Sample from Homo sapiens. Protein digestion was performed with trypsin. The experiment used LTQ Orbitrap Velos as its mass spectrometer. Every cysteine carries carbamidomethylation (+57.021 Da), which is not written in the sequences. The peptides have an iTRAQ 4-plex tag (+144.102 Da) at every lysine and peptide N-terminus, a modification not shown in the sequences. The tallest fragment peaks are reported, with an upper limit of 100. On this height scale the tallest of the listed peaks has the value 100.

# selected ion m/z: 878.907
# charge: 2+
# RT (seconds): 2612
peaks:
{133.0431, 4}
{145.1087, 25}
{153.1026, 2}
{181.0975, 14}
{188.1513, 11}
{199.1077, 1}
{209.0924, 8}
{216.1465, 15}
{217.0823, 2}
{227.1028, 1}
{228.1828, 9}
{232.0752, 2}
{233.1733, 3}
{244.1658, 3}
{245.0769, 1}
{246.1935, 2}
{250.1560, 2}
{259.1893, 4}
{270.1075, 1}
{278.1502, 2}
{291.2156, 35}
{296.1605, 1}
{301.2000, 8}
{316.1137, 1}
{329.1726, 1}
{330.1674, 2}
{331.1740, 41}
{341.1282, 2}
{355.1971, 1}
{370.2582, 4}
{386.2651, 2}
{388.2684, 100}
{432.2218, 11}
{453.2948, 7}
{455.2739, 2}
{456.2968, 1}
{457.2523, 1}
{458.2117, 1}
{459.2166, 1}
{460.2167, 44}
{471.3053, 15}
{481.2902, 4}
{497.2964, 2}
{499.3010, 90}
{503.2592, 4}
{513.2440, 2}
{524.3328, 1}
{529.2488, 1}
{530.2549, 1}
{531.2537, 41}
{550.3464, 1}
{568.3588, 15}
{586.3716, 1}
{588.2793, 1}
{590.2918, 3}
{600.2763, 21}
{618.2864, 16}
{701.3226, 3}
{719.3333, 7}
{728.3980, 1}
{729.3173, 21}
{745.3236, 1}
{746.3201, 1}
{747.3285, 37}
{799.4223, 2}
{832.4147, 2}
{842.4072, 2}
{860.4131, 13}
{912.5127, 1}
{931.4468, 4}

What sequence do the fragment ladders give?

Since the precursor at m/z 878.907 has charge 2+, its neutral mass is 1755.799 Da.

b ions in order from the N-terminus, measured from a proton (1.007):
b1 216.1465: +215.1392 = A with the terminal +144.10
b2 331.1740: +115.0275 = D
b3 460.2167: +129.0427 = E
b4 531.2537: +71.0370 = A
b5 618.2864: +87.0327 = S
b6 747.3285: +129.0421 = E
b7 860.4131: +113.0846 = L/I
b8 931.4468: +71.0337 = A
Going from the last b ion to the whole peptide (MH+ minus water): 807.35 = an open gap

Result: ADEASELA[807.35], incomplete where a mass is shown. L is written for L/I.

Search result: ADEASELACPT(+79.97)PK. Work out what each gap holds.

C(+57.02)PT(+79.97)PK(+144.10) accounts for the 807.35 gap (calc. 807.347).
The peptide's calculated mass is 1755.799 Da.

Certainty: secure
Matched peaks: 133.0431 Imm-C(cam) | 145.1087 tag ion | 188.1513 a1+ | 216.1465 b1+ | 217.0823 int. SE | 232.0752 int. AC | 245.0769 int. DE | 291.2156 y1+ | 316.1137 int. DEA | 330.1674 int. SEL | 331.1740 b2+ | 370.2582 y2-H2O+ | 388.2684 y2+ | 432.2218 a3+ | 460.2167 b3+ | 471.3053 y3-H3PO4+ | 503.2592 a4+ | 513.2440 b4-H2O+ | 531.2537 b4+ | 568.3588 y4-H3PO4+ | 590.2918 a5+ | 600.2763 b5-H2O+ | 618.2864 b5+ | 719.3333 a6+ | 729.3173 b6-H2O+ | 747.3285 b6+ | 799.4223 y6-H3PO4+ | 832.4147 a7+ | 842.4072 b7-H2O+ | 860.4131 b7+ | 912.5127 y7-H3PO4+ | 931.4468 b8+